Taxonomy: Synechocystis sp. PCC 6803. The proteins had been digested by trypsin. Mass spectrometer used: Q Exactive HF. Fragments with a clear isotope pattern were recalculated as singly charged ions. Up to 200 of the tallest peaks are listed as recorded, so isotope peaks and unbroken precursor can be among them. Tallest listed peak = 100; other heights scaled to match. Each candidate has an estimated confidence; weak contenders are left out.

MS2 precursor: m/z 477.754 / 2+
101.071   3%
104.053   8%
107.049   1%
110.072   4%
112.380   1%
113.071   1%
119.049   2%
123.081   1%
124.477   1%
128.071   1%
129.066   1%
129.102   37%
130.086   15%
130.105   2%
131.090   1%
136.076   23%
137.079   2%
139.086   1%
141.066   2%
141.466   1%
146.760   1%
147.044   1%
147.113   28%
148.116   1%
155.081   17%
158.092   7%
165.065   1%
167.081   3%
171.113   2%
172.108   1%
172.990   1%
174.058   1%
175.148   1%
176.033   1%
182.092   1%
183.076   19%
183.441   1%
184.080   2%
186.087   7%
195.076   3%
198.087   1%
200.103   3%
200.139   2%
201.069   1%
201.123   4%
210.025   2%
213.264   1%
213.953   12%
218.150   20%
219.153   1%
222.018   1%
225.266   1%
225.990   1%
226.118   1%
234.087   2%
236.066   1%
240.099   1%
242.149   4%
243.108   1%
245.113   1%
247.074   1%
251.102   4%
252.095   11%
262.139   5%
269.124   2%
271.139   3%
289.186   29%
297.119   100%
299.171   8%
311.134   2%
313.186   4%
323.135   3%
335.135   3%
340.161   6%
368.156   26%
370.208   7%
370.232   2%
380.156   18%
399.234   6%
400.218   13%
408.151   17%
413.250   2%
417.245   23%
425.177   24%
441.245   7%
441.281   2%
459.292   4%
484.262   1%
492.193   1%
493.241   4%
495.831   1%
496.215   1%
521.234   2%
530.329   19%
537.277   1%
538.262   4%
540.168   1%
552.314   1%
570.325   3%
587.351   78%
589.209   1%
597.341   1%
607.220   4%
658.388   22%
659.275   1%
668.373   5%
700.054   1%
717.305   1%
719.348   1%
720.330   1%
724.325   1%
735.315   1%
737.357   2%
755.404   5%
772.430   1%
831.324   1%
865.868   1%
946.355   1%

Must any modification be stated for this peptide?
Yes. Reportable: cyclisation to pyroglutamate on the N-terminus.

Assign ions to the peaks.
147.113 = y1; 218.150 = y2; 289.186 = y3; 417.245 = y4; 530.329 = y5; 587.351 = y6; 658.388 = y7; 772.430 = y8; 183.076 = b2; 297.119 = b3; 368.156 = b4; 425.177 = b5; 538.262 = b6; 737.357 = b8; 129.102 = y1-H2O; 130.086 = y1-NH3; 200.139 = y2-H2O; 201.123 = y2-NH3; 399.234 = y4-H2O; 400.218 = y4-NH3; 570.325 = y6-NH3; 755.404 = y8-NH3; 165.065 = b2-H2O; 408.151 = b5-NH3; 521.234 = b6-NH3; 719.348 = b8-H2O; 720.330 = b8-NH3; 155.081 = a2; 269.124 = a3; 340.161 = a4; 129.066 = internal AG; 158.092 = internal AN-CO; 171.113 = internal GL; 172.108 = internal QA-CO; 186.087 = internal AN; 200.103 = internal QA; 242.149 = internal LQ; 243.108 = internal NAG; 271.139 = internal QAA; 299.171 = internal GLQ; 313.186 = internal LQA; 370.208 = internal AGLQ; 101.071 = imm. Q; 130.105 = y1-H2O 13C; 131.090 = y1-NH3 13C; 148.116 = y1 13C; 184.080 = b2 13C; 219.153 = y2 13C

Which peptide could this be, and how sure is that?
(pyro)-QANAGLQAAK
Match confidence: 0.99

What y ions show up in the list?
y1, y2, y3, y4, y5, y6, y7 and y8.

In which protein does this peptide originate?
C-phycocyanin alpha subunit (cpcA, Q54715), residues 33 to 42.